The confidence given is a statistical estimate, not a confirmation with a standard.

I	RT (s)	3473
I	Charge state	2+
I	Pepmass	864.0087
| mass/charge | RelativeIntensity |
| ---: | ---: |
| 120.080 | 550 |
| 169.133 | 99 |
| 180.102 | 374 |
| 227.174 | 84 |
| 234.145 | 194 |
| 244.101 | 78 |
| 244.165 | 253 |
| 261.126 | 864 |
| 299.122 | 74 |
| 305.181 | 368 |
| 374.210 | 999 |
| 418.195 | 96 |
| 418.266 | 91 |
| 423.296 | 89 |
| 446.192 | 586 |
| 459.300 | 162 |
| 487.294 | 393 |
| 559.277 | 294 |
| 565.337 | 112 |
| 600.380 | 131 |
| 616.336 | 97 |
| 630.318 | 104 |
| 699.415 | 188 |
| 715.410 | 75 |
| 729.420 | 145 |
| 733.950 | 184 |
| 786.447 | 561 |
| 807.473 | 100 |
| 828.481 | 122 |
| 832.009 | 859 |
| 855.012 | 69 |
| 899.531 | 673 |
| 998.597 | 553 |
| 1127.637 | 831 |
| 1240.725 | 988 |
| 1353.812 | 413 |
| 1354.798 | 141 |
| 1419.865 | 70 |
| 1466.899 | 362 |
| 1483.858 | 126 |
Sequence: LM[+15.9949]LLLEVISGERLPK
Certainty: firm
Runners-up: none found
PTMs: oxidation on M2 | Formula: C78H139N19O22S | Theoretical neutral mass: 1726.0063 Da | Precursor error: -2.0 ppm | Share of listed intensity explained: 72% | Cleavages seen: 10 of 14 | Stretches of unproven order: G10-L13, P14-K15
Fragment annotation:
| m/z | ion |
|---|---|
| 227.174 | LL internal |
| 244.165 | y2 |
| 261.126 | b2 |
| 374.210 | b3 |
| 423.296 | b4-CH4SO |
| 459.300 | a4 |
| 487.294 | b4 |
| 600.380 | b5 |
| 699.415 | y6 |
| 729.420 | b6 |
| 733.950 | y13^2+ |
| 786.447 | y7 |
| 807.473 | y14^2+ |
| 832.009 | parent-CH4SO^2+ |
| 855.012 | parent-H2O^2+ |
| 899.531 | y8 |
| 998.597 | y9 |
| 1127.637 | y10 |
| 1240.725 | y11 |
| 1353.812 | y12 |
| 1466.899 | y13 |
| 1483.858 | b13 |

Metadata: Organism(s): Homo sapiens. Protease: trypsin. Peptides were fragmented with HCD.